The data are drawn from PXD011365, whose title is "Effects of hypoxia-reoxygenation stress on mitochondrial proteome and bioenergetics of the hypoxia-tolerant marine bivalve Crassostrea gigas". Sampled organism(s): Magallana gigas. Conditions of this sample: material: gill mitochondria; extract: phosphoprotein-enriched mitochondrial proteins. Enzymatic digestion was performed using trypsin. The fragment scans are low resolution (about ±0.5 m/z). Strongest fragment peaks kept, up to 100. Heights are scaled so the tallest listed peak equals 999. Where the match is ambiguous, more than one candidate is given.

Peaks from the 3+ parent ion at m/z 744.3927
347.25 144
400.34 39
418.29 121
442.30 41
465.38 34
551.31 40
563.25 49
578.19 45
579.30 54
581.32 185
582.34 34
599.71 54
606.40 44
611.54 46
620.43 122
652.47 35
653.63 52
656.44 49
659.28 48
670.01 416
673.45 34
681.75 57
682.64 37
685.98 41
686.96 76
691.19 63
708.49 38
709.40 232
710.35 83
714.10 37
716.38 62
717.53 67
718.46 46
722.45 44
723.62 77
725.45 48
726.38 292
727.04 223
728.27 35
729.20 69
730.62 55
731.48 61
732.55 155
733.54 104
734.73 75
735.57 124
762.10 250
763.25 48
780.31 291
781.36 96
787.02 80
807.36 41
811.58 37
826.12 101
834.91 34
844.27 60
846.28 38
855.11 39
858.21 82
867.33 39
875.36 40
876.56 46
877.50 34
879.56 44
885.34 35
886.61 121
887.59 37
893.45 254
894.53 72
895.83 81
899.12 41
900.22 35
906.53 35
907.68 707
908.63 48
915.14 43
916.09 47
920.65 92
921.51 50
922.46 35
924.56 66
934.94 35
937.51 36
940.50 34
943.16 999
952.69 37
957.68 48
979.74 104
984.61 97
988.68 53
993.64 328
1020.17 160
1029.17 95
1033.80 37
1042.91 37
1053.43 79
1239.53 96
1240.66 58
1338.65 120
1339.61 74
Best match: VGVWGPNTIEWVIAQYATAR [0.99]
PTMs: none
Chemical formula: C104H155N27O28
Theoretical neutral mass: 2230.1535 Da
Precursor error: +1.2 ppm
Share of listed intensity explained: 61%
Backbone bonds with an ion: 11 of 19
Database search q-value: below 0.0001
Neutral mass: 2230.156 Da
Annotation: 347.25 -> y3, 418.29 -> y4, 581.32 -> y5, 709.40 -> y6, 780.31 -> y7, 893.45 -> y8, 895.83 -> y16^2, 442.30 -> b4, 924.56 -> b9, 1053.43 -> b10, 1239.53 -> b11, 620.43 -> b11^2, 1338.65 -> b12, 670.01 -> b12^2, 726.38 -> b13^2, 762.10 -> b14^2, 826.12 -> b15^2, 907.68 -> b16^2, 943.16 -> b17^2, 993.64 -> b18^2, 563.25 -> y5-18, 886.61 -> y16-18^2, 979.74 -> y17-18^2, 984.61 -> b18-18^2, 1020.17 -> b19-18^2, 1029.17 -> b19^2 or y18-18^2, 582.34 -> y5 isotope, 781.36 -> y7 isotope, 894.53 -> y8 isotope, 1240.66 -> b11 isotope, 1339.61 -> b12 isotope